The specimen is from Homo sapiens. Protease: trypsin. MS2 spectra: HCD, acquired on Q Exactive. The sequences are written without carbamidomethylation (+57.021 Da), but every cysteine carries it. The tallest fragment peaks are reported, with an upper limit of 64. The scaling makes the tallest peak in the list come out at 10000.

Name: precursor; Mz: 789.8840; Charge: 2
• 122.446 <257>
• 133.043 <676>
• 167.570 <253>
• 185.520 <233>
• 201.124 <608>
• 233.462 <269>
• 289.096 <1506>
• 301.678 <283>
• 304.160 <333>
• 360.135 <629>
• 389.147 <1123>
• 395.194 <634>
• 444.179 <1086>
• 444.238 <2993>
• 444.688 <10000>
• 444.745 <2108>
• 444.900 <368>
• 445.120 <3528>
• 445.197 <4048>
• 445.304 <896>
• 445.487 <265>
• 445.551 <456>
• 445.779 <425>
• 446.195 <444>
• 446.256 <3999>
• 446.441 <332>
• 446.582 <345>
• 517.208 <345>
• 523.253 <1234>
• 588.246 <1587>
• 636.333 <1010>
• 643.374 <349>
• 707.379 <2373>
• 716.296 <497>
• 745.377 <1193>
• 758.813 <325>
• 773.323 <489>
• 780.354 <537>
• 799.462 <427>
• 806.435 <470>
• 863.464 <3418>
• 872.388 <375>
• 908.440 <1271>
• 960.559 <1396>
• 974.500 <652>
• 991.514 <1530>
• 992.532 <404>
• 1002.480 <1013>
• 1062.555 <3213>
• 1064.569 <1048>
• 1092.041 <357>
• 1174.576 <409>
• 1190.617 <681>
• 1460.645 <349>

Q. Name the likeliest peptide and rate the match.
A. DLCQAQGVALQTM(+15.99)K
Reliability: 0.99
Could also be: -

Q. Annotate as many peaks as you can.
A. 863.464: y8 | 1062.555: y10 | 707.379: y6 | 588.246: b5 | 991.514: y9 | 523.253: y4 | 389.147: b3 | 636.333: y5 | 1190.617: y11 | 133.043: immonium C(cam) | 974.500: y9-17 | 395.194: y3 | 360.135: internal CQA | 201.124: a2 | 716.296: b6 | 773.323: b7 | 806.435: y7 | 799.462: y8-64 | 872.388: b8 | 643.374: y6-64 | 517.208: b4

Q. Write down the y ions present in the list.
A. y3, y4, y5, y6, y7, y8, y9, y10 and y11.

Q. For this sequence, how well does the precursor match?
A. We calculate m/z 789.8844, so the error is -0.5 ppm.

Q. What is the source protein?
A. Alpha-fetoprotein (AFP, P02771), residues 536 to 549.

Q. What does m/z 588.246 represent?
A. m/z 588.246 is due to b5, that is, the first 5 residues (DLCQA), charge 1+.